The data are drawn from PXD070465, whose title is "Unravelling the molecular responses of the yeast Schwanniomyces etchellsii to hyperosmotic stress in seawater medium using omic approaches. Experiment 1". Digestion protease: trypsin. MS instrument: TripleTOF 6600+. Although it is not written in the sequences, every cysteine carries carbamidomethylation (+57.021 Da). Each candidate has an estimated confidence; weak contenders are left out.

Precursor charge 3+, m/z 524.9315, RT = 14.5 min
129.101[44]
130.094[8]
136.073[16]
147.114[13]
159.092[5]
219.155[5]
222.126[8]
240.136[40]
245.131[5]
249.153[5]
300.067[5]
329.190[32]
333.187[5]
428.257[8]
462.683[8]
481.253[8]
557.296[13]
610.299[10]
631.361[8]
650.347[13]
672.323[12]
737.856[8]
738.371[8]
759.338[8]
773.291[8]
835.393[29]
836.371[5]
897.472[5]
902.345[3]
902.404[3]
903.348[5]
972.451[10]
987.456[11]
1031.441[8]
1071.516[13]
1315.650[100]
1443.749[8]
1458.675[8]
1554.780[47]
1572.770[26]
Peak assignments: 329.190 [y3]; 557.296 [y5]; 672.323 [y6]; 835.393 [y7]; 972.451 [y8]; 1071.516 [y9]; 1315.650 [y11]; 1443.749 [y12]; 240.136 [b2-H2O]; 1572.770 [precursor]; 481.253 [internal PFVH]; 759.338 [internal PFVHYD]; 136.073 [Y immonium]
Putative peptide: EKPFVHYDLDGPR
Estimated confidence: 0.99
Other contenders: -
Mods: none | Chemical formula: C72H105N19O21 | Calculated monoisotopic mass: 1571.7732 Da | Backbone bonds with an ion: 8 of 12 | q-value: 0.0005 | Precursor neutral mass: 1571.773 Da | Stretches of unproven order: P3-F4, L9-D10, G11-R13